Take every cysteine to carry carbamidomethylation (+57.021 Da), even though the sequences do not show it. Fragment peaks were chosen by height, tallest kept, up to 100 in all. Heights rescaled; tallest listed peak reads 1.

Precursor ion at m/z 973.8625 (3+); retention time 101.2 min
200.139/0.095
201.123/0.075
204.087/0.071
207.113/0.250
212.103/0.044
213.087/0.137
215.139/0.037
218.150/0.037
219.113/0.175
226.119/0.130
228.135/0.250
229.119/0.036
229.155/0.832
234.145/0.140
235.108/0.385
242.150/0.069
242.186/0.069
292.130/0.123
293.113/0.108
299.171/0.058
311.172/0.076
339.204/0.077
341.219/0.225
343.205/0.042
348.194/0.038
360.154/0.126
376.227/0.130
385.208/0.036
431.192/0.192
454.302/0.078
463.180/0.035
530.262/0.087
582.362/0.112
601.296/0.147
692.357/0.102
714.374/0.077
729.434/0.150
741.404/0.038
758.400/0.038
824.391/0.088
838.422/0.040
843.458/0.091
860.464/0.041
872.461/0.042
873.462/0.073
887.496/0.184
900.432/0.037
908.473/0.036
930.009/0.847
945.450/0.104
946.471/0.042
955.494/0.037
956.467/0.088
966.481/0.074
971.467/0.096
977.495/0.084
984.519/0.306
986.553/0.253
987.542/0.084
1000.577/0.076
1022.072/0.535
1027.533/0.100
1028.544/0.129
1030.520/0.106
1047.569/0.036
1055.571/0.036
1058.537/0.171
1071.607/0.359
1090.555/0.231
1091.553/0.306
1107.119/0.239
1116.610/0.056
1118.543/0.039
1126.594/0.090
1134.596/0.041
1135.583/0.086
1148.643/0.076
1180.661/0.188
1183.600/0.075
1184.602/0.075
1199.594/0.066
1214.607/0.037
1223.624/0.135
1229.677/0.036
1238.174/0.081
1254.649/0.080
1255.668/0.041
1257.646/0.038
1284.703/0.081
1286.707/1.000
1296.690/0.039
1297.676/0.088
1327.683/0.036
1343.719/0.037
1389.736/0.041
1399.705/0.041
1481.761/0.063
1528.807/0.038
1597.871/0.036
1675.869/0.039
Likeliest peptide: SFIPDFAVAIPTFRQLGTVQQVISER (0.90)
Modified residues: none | Precursor mass error: +0.1 ppm | Bonds covered: 11 of 25 | Protein match: Collagen alpha-3(VI) chain (COL6A3, P12111) | Protein positions: 1179-1204 | Organism: Homo sapiens | Precursor neutral mass: 2918.566 Da | Stretches of unproven order: S1-F2, P11-Q15, G17-R26
What each peak is: 1286.707 [y23²⁺]; 930.009 [y16²⁺]; 1022.072 [y18²⁺]; 235.108 [b2]; 1071.607 [y19²⁺]; 986.553 [y17²⁺]; 207.113 [a2]; 1107.119 [y20²⁺]; 341.219 [int QVI]; 431.192 [int PDFA]; 1180.661 [y21²⁺]; 601.296 [int PDFAVA]; 360.154 [int PDF]; 530.262 [int PDFAV]; 1238.174 [y22²⁺]; 714.374 [y6-NH3]; 242.150 [int AVA]; 299.171 [int QLG]; 1116.610 [y10]; 348.194 [b3]; 1229.677 [y11]

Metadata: Organism of origin: Homo sapiens. Sample details: material: lung tissue; clinical group: adjacent non-malignant lung tissue; method: nanoLC-MS/MS, Q Exactive Plus, data-dependent, label-free. Ions fragmented via HCD.